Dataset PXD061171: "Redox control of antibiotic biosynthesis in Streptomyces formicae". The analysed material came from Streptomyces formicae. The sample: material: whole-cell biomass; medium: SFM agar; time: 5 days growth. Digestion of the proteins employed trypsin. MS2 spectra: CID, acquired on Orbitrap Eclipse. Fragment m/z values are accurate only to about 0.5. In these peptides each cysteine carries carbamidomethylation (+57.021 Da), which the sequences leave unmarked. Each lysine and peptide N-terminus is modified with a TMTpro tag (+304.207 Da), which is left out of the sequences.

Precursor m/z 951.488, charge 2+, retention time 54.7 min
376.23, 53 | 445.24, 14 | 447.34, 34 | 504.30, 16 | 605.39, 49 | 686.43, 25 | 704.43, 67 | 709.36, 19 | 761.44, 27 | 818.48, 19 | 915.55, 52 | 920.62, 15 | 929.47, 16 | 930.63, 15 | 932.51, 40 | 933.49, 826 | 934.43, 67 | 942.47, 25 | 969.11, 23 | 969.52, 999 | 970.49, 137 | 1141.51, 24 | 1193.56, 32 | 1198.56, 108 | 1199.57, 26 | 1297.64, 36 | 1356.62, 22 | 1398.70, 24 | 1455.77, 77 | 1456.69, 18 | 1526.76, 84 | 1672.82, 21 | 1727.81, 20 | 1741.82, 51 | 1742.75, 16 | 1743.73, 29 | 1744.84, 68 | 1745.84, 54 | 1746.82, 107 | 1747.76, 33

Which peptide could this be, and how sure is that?
AAGTVGGDPYYTGNVR
Assignment confidence: 0.99

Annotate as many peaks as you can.
b1 376.23
y4 445.24
b2 447.34
b3 504.30
b4 605.39
b5-H2O 686.43
b5 704.43
y6 709.36
b6 761.44
b7 818.48
b8-H2O 915.55
b8 933.49
b8+i 934.43
prec-H2O^2 942.47
y8 969.52
y8+i 970.49
y10 1141.51
b10 1193.56
y11 1198.56
y11+i 1199.57
y12 1297.64
b11 1356.62
y13 1398.70
y14 1455.77
y14+i 1456.69
y15 1526.76
b15 1727.81

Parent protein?
Streptogrisin-C (Serine protease C) (SGPC) (KY5_6144, A0A291QHT4), residues 207 to 222.

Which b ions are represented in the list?
b1, b2, b3, b4, b5, b6, b7, b8, b10, b11 and b15.